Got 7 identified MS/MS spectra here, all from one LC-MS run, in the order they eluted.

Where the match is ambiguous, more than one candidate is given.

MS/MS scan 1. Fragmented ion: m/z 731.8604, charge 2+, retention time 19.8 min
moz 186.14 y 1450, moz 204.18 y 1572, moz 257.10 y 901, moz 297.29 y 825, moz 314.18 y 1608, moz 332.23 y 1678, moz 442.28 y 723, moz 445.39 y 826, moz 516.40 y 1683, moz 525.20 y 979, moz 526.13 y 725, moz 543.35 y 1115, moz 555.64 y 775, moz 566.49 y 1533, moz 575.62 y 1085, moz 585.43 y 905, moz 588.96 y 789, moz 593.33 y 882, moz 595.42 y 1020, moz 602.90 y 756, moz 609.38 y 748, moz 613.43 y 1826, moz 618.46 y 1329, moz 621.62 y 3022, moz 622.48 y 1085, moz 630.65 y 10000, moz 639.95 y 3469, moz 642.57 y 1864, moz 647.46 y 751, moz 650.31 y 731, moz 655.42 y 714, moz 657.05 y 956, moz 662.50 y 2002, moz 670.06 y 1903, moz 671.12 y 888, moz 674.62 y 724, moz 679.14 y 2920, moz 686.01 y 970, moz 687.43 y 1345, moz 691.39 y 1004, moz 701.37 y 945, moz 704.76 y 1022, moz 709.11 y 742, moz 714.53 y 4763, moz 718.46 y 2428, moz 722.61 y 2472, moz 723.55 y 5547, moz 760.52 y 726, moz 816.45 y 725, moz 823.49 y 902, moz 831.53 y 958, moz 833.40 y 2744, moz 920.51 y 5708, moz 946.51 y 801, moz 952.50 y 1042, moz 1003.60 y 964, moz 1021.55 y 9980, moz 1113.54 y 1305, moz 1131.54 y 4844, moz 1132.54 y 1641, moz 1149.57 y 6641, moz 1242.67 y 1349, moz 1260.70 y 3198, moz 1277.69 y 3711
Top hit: GQQQTSDSDALKGK
How sure: 99%
Matched intensity: 53%
Cleavages seen: 10 of 13
Peaks accounted for:
- 186.14: b2+
- 204.18: y2+
- 297.29: b3-NH3+
- 314.18: b3+
- 332.23: y3+
- 442.28: b4+
- 445.39: y4+
- 516.40: y5+
- 525.20: b5-H2O+
- 543.35: b5+
- 575.62: y11++
- 613.43: y6-H2O+ or b6-NH3+
- 630.65: b12++ or y12-H2O++
- 718.46: y7+
- 816.45: y8-NH3+
- 833.40: y8+
- 920.51: y9+
- 1021.55: y10+
- 1113.54: b11-H2O+
- 1131.54: b11+
- 1132.54: b11+ iso1
- 1149.57: y11+
- 1242.67: b12-NH3+
- 1277.69: y12+

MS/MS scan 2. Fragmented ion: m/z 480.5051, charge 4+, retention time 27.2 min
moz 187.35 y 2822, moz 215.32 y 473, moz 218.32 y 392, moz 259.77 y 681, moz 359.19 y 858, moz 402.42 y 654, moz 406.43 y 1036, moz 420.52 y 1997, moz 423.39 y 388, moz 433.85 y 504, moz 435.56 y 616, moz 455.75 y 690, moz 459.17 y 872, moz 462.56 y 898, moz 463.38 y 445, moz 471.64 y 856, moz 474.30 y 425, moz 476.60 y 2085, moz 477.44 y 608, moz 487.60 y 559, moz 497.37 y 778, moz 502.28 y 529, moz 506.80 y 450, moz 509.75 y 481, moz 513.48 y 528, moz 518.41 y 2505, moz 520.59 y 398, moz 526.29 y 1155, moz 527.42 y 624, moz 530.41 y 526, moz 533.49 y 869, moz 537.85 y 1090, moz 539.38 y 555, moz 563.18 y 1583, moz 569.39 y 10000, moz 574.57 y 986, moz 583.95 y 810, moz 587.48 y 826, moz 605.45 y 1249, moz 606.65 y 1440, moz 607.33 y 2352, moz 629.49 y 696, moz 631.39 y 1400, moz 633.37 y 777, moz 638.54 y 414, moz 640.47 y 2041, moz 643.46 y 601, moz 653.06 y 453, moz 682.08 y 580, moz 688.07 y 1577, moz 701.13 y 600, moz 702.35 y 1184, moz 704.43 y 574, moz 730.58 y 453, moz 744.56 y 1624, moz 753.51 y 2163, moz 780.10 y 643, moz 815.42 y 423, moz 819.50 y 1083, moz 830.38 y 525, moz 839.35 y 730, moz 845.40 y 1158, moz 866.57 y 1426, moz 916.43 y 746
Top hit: TIEDRDDAHLITHALAK
How sure: 99%
Matched intensity: 44%
Cleavages seen: 10 of 16
Peaks accounted for:
- 218.32: y2+
- 359.19: y10+++
- 402.42: y4+
- 433.85: y8++
- 459.17: b4+ or b8++
- 502.28: y9++
- 518.41: b9-H2O++
- 526.29: y14+++
- 537.85: y10++
- 539.38: y5+
- 569.39: y15+++
- 583.95: b10++
- 631.39: b11-H2O++
- 640.47: y6+ or b11++
- 653.06: y12++
- 702.35: a6+
- 753.51: y7+
- 845.40: b7+
- 866.57: y8+
- 916.43: b8+

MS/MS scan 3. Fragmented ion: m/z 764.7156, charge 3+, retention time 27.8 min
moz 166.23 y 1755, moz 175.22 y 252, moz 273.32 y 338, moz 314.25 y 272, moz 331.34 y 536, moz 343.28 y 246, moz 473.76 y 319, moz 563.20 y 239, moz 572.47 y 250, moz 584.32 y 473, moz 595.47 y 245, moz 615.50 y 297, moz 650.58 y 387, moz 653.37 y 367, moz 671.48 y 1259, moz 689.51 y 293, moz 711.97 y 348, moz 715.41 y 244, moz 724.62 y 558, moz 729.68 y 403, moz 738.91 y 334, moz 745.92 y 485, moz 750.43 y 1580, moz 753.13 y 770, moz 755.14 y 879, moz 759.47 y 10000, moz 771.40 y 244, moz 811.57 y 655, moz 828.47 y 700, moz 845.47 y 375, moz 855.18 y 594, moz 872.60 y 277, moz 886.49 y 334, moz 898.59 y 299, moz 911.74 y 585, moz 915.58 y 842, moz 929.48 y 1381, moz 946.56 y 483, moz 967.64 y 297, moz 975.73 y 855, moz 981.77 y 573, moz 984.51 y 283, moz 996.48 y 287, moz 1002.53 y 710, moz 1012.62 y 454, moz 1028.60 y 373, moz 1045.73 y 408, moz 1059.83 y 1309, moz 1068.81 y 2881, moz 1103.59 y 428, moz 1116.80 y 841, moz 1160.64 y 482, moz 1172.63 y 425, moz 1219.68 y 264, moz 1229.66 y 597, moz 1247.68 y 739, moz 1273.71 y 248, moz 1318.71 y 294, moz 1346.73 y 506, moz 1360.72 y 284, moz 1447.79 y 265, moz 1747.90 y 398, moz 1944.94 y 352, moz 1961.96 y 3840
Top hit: RGEQLSPFSTGSVTGNEVDRR
How sure: 99%
Matched intensity: 66%
Cleavages seen: 16 of 20
Peaks accounted for:
- 166.23: y2++
- 175.22: y1+
- 273.32: y4++
- 314.25: y2-NH3+
- 331.34: y2+
- 343.28: b3+
- 473.76: y8++
- 584.32: b5+
- 595.47: y11++
- 615.50: b12-H2O++
- 653.37: b6-H2O+
- 671.48: b6+
- 689.51: y13++
- 715.41: b14-H2O++
- 724.62: b14++
- 750.43: b7-H2O+
- 753.13: b15++
- 771.40: y6-NH3+
- 811.57: y15++
- 828.47: y7-NH3+
- 845.47: y7+
- 855.18: y16++
- 898.59: b8-NH3+
- 911.74: y17++
- 915.58: b8+
- 929.48: y8-NH3+
- 946.56: y8+
- 975.73: y18++
- 981.77: b19++
- 984.51: b9-H2O+
- 1002.53: b9+
- 1028.60: y9-NH3+
- 1045.73: y9+
- 1059.83: b20++ or y20-H2O++
- 1068.81: y20++
- 1103.59: b10+
- 1160.64: b11+
- 1172.63: y11-NH3+
- 1229.66: b12-H2O+
- 1247.68: b12+
- 1273.71: y12-NH3+
- 1346.73: b13+
- 1360.72: y13-NH3+
- 1447.79: b14+
- 1747.90: b17+
- 1944.94: b19-NH3+
- 1961.96: b19+

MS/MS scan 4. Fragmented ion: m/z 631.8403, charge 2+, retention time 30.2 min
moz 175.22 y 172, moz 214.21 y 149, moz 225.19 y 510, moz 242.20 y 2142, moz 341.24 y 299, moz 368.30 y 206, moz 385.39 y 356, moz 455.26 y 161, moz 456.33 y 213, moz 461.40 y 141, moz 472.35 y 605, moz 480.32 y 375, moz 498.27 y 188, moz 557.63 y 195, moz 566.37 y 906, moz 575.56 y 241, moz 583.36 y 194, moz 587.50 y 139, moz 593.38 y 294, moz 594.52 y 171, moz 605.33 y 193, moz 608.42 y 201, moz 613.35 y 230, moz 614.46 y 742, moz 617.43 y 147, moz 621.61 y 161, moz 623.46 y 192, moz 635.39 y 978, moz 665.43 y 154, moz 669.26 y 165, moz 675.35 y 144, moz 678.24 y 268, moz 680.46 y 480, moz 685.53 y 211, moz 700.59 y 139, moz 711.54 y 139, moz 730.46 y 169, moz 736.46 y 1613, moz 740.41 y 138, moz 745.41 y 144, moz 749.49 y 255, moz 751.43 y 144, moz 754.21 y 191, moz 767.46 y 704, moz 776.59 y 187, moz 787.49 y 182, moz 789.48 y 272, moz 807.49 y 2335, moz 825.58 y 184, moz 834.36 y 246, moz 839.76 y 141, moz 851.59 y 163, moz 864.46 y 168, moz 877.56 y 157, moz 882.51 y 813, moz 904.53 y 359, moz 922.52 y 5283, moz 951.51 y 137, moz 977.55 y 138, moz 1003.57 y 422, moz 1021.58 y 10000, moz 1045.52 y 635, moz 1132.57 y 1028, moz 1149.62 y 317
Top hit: LQVDATYSPIR
How sure: 99%
Matched intensity: 73%
Cleavages seen: 8 of 10
Peaks accounted for:
- 225.19: b2-NH3+
- 242.20: b2+
- 341.24: b3+
- 368.30: y3-NH3+
- 385.39: y3+
- 456.33: b4+
- 472.35: y4+
- 566.37: y10-H2O++
- 575.56: y10++
- 635.39: y5+
- 736.46: y6+
- 789.48: y7-H2O+
- 807.49: y7+
- 904.53: y8-H2O+
- 922.52: y8+
- 1003.57: y9-H2O+
- 1021.58: y9+
- 1132.57: y10-NH3+
- 1149.62: y10+

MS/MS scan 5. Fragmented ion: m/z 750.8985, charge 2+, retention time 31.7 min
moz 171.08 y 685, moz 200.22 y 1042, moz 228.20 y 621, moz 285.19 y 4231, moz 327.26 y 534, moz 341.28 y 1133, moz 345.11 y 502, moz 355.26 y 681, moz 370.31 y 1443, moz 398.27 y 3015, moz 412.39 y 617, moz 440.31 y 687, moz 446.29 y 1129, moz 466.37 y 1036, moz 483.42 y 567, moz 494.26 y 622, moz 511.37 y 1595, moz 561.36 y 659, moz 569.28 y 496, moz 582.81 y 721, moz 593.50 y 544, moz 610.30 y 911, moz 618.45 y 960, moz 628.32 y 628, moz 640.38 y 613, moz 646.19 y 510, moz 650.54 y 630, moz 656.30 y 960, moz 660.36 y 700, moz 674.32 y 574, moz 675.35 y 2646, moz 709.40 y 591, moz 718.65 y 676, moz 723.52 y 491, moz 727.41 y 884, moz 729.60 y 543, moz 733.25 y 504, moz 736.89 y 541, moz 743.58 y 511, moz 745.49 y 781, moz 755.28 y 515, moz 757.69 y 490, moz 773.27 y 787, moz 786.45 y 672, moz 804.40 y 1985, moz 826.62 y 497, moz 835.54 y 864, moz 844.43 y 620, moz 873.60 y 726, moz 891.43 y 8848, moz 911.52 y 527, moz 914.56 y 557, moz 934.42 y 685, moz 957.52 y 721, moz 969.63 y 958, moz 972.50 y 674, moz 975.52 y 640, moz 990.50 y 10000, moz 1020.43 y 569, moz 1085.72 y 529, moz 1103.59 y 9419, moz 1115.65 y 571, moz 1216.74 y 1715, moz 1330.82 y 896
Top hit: AVNILVSEGGDDIAK
How sure: 99%
Matched intensity: 68%
Cleavages seen: 10 of 14
Peaks accounted for:
- 171.08: b2+
- 200.22: y2-H2O+
- 285.19: b3+
- 370.31: a4+
- 398.27: b4+
- 446.29: y4+
- 483.42: a5+
- 494.26: b5-NH3+
- 511.37: b5+
- 561.36: y5+
- 593.50: b6-NH3+
- 610.30: b6+
- 618.45: y6+
- 675.35: y7+
- 786.45: y8-H2O+
- 804.40: y8+
- 826.62: b8+
- 891.43: y9+
- 972.50: y10-H2O+
- 990.50: y10+
- 1085.72: y11-H2O+
- 1103.59: y11+
- 1216.74: y12+
- 1330.82: y13+

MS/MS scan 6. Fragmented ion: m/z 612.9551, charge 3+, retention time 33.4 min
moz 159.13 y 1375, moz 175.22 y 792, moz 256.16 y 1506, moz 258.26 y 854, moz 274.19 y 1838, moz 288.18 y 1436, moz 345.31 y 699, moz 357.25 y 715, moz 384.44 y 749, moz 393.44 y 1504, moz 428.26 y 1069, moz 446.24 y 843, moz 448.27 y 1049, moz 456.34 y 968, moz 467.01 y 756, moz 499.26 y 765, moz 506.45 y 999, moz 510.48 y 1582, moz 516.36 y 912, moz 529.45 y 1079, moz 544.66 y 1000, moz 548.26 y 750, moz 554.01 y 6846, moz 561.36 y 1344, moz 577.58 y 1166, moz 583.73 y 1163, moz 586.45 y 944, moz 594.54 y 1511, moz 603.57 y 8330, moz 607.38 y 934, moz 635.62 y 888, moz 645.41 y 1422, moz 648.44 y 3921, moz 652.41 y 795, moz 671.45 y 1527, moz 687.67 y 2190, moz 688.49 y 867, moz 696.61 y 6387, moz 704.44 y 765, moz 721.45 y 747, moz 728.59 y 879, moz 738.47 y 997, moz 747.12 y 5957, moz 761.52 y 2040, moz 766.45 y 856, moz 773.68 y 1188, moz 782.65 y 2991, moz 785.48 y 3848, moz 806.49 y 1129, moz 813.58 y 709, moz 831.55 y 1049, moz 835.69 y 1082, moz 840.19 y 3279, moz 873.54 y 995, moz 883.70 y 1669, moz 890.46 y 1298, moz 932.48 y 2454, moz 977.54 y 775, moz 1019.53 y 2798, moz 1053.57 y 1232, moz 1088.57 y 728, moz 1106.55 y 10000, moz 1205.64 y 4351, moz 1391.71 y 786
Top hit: ASDATWVSSFHSLASDR
How sure: 99%
Matched intensity: 68%
Cleavages seen: 14 of 16
Peaks accounted for:
- 175.22: y1+
- 256.16: b3-H2O+
- 274.19: b3+
- 345.31: b4+
- 393.44: y7++
- 428.26: b5-H2O+
- 446.24: b5+
- 448.27: y4+
- 467.01: y8++
- 510.48: y9++
- 554.01: y10++
- 561.36: y5+
- 586.45: b11-H2O++
- 594.54: y11-H2O++
- 603.57: y11++
- 607.38: parent-H2O+++
- 648.44: y6+
- 696.61: y12++
- 747.12: y13++
- 782.65: y14++
- 785.48: y7+
- 840.19: y15++
- 883.70: y16++
- 932.48: y8+
- 1019.53: y9+
- 1088.57: y10-H2O+
- 1106.55: y10+
- 1205.64: y11+
- 1391.71: y12+

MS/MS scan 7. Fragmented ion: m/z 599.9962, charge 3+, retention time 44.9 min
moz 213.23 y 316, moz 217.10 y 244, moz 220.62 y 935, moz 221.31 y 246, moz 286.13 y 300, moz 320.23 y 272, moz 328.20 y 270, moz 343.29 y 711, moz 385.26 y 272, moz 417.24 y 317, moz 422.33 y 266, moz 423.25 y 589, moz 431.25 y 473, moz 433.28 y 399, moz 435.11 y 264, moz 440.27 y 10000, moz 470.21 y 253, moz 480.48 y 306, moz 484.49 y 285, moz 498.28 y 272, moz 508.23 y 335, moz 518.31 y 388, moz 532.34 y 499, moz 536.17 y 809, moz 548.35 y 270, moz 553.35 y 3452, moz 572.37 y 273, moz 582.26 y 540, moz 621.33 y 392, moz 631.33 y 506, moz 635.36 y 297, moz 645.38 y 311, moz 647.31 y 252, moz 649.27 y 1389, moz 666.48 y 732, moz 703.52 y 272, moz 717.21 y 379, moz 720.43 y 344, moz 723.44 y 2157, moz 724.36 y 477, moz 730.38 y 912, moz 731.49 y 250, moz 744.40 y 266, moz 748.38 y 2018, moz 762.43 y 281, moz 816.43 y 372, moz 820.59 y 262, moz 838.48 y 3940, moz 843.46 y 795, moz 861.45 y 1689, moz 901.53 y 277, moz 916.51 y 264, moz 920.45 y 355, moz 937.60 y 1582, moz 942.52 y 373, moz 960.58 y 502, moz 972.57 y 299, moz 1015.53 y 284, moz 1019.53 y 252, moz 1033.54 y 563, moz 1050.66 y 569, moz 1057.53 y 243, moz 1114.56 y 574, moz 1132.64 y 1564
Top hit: TDDGFIVLVDGLLPPAR
How sure: 99%
Matched intensity: 76%
Cleavages seen: 11 of 16
Peaks accounted for:
- 217.10: b2+
- 220.62: y4++
- 343.29: y3+
- 423.25: y4-NH3+
- 431.25: b8++
- 440.27: y4+
- 536.17: b5+
- 553.35: y5+
- 631.33: b6-H2O+
- 649.27: b6+
- 666.48: y6+
- 723.44: y7+
- 724.36: y7+ iso1
- 730.38: b7-H2O+
- 731.49: b7-H2O+ iso1
- 748.38: b7+
- 838.48: y8+
- 843.46: b8-H2O+
- 861.45: b8+
- 937.60: y9+
- 942.52: b9-H2O+
- 960.58: b9+
- 1050.66: y10+
- 1057.53: b10-H2O+
- 1114.56: b11-H2O+
- 1132.64: b11+

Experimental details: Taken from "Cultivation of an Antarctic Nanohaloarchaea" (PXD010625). Cell pellet bead-beaten in RIPA buffer; proteins separated on 3-8% Tris-acetate gel, silver-stained, sliced by size range, reduced, alkylated, trypsin-digested in gel; nanoLC-MS/MS on Orbitrap Fusion Lumos. Experimental condition: run type: fraction series; organism: Candidatus Nanohaloarchaeum antarcticus with Halorubrum lacusprofundi (enrichment co-culture); material: cells (whole cell protein extract); extract: SDS-PAGE gel slice, in-gel trypsin digest; fraction: gel slice below 52 kDa. The protease here was trypsin. Instrument used: Orbitrap Fusion Lumos. Expect fragment mass errors of up to 0.5 m/z.